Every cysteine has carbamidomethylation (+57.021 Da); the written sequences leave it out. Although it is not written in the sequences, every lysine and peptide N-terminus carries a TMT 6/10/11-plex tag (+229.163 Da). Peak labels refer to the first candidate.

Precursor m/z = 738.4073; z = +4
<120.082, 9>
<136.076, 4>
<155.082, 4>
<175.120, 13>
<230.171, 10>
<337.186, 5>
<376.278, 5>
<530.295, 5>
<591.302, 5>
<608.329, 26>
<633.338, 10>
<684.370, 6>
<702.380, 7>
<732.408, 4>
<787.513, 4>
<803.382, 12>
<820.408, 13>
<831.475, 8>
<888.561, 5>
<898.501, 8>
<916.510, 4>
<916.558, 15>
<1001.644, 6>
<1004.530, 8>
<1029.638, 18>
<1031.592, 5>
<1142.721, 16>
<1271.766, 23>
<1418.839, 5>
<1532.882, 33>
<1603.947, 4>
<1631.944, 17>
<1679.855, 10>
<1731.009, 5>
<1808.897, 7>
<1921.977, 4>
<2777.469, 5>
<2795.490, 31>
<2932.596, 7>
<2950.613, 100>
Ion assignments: 120.08 = imm(F), 136.08 = imm(Y), 175.12 = y1+, 230.17 = whole tag, 591.30 = y4-NH3+, 608.33 = y4+, 787.51 = b3+, 803.38 = y6-NH3+, 820.41 = y6+, 888.56 = a4+, 916.56 = b4+, 1001.64 = a5+, 1004.53 = y8+, 1029.64 = b5+, 1142.72 = b6+, 1271.77 = b7+, 1418.84 = b8+, 1532.88 = b10+, 1603.95 = a11+, 1631.94 = b11+, 1679.86 = y15+, 1731.01 = b12+, 1808.90 = y16+, 1921.98 = y17+, 2950.61 = precursor+
Proposed peptides:
1. AKEELIEFGGVVSEALPDNRYR	high
Chemical formula: C126[13C]8H214N32[15N]2O40
Intensity explained: 76%
Cleavages seen: 13 of 21
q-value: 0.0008
From protein: Translation initiation factor IF-1 1 (infA1, Q0K8Z9)
Measured neutral mass: 2949.600 Da
Residues the ladder does not order: A1-E3, S13-E14, A15-L16, P17-D18, N19-Y21

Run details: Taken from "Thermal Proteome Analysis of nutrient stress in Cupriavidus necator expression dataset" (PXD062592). Taxonomy: Cupriavidus necator H16. The digestion used trypsin. MS instrument: Q Exactive. Charge deconvolution was applied to those fragments whose charge was readable.